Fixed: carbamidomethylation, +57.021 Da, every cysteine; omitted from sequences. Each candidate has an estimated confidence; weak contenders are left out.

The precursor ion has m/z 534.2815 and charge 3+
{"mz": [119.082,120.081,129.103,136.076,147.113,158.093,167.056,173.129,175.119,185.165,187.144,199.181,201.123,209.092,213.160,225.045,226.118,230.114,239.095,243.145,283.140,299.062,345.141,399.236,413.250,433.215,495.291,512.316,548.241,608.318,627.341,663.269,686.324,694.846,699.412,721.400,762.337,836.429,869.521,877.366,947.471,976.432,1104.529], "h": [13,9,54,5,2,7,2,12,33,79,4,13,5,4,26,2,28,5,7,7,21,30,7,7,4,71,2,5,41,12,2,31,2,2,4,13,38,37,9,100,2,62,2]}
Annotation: 175.12 = y1, 433.22 = y4, 548.24 = y5, 663.27 = y6, 762.34 = y7, 877.37 = y8, 976.43 = y9, 1104.53 = y10, 694.85 = y13(2+), 213.16 = b2, 158.09 = y1-NH3, 686.32 = y13-NH3(2+), 185.17 = a2, 243.15 = internal NK, 399.24 = internal GNKV, 413.25 = internal IGNK
Proposed sequence: VLIGNKVDVDDGNSR (prob. 0.99)
Mods: none
Formula: C66H113N21O25
Monoisotopic mass: 1599.8216 Da
Precursor mass error: +0.6 ppm
Measured neutral mass: 1599.823 Da
Termini: one end was not made by the enzyme

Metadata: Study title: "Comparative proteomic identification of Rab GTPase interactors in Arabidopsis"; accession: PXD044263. Taxon: Arabidopsis thaliana. The study sought candidate interactors of post-Golgi Rab GTPases in Arabidopsis roots. GFP-tagged RAB-A5c, RAB-A2a and RAB-G3f were pulled down with anti-GFP beads from crosslinked microsomes, with untagged wild-type Col-0 plants as control, about three replicates per line. Interactor lists were ranked by comparing the proteomes. Sample conditions: strain: Col-0; material: roots; treatment: naphthyl acetic acid; dose: 5 µM; time: 3 days after treatment (17 days growth); medium: 0.3x Murashige and Skoog, 1% sucrose, liquid; extract: anti-GFP co-immunoprecipitation of crosslinked microsomes. Proteins were subjected to digestion with trypsin. Which instrument? Q Exactive.